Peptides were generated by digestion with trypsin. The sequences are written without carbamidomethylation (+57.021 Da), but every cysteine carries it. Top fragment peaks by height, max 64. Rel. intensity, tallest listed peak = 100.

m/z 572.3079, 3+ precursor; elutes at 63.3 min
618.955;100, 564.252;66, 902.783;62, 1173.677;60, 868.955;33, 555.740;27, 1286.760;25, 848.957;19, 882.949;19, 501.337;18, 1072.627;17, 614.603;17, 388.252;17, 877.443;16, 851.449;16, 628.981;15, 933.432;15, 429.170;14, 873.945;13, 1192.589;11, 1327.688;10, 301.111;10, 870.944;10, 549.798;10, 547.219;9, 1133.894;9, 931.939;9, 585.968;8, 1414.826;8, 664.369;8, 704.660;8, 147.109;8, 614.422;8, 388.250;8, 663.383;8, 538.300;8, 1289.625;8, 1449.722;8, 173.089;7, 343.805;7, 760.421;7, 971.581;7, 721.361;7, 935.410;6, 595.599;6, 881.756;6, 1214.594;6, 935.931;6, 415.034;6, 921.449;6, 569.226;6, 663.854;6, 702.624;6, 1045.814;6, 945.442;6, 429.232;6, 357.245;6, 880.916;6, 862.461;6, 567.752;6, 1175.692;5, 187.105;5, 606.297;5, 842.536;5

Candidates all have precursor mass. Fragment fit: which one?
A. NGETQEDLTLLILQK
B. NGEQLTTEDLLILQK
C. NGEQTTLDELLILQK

B, peptide NGEQLTTEDLLILQK. Matched b and y ions stand at 7 for A, 13 for B and 10 for C.

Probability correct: 0.90
Marked peaks: b3 at 301.11, y3 at 388.25, b4 at 429.17, y4 at 501.34, y5 at 614.42, y7 at 842.54, y8 at 971.58, y9 at 1072.63, y10 at 1173.68, b11 at 1214.59, y11 at 1286.76, b12 at 1327.69, y12 at 1414.83